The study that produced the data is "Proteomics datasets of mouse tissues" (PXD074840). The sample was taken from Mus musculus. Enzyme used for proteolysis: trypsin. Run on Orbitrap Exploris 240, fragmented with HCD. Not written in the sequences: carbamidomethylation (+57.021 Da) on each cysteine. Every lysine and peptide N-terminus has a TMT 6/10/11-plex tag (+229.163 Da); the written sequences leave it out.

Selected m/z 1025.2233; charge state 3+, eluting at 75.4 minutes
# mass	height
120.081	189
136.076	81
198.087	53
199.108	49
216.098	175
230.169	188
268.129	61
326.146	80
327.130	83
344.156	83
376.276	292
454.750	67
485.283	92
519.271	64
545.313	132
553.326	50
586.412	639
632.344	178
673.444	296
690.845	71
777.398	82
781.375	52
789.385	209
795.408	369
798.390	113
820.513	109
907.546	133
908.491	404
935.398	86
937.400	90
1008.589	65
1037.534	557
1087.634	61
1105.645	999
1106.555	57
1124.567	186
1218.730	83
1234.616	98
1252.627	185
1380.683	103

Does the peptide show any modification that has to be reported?
None to report.

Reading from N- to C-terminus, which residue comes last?
K, that is, lysine.

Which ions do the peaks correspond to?
y1 at 376.276; y3 at 586.412; y4 at 673.444; y5 at 820.513; y6 at 907.546; y7 at 1008.589; y8 at 1105.645; y8 2+ at 553.326; y9 at 1218.730; b3 at 545.313; b4 at 632.344; b5 at 795.408; b6 at 908.491; b7 at 1037.534; b8 at 1124.567; b9 at 1252.627; b10 at 1380.683; y8-H2O at 1087.634; b5-H2O at 777.398; b8-H2O at 1106.555; b9-H2O at 1234.616; int. SQ-H2O at 198.087; int. PT at 199.108; int. SQ at 216.098; int. SQQ-H2O at 326.146; int. SQQ at 344.156; F immonium at 120.081; Y immonium at 136.076; whole tag at 230.169

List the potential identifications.
ESVSYLESQQNTFLIPTSFSPLK - 99%